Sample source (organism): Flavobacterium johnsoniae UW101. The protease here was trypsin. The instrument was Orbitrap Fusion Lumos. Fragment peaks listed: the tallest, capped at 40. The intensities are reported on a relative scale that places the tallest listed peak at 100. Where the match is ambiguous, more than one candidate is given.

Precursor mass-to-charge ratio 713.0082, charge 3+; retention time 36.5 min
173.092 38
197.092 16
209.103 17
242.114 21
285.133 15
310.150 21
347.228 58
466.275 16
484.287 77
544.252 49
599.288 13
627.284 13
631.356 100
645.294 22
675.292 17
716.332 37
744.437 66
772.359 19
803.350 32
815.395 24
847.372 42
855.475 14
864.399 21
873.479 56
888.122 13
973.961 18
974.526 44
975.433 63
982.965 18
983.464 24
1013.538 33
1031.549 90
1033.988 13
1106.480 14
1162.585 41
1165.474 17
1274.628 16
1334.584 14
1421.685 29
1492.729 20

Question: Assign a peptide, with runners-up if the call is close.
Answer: ATSFTHAMQMGTEIFHSLK
ID confidence: near certain, 99%

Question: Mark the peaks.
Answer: y5 = 631.356, y9 = 1031.549, y4 = 484.287, y6 = 744.437, b9 = 975.433, y3 = 347.228, y7 = 873.479, y8 = 974.526, b8 = 847.372, y10 = 1162.585, b2 = 173.092, b7 = 716.332, y9-18 = 1013.538, y12 = 1421.685, y14^2 = 815.395, y17^2 isotope = 983.464, b6 = 645.294, b3-18 = 242.114, THA internal = 310.150, y13 = 1492.729, y17^2 = 982.965, y17-18^2 = 973.961, HA internal = 209.103, y4-18 = 466.275, FH internal = 285.133, b10 = 1106.480, y7-18 = 855.475, b6-18 = 627.284

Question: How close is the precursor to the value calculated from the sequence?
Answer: The error is -4.9 ppm relative to the theoretical m/z of 713.0117.

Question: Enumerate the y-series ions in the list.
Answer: y3, y4, y5, y6, y7, y8, y9, y10, y12, y13, y14 and y17.

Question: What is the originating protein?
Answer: Enolase (eno, A5FN12), residues 171 to 189.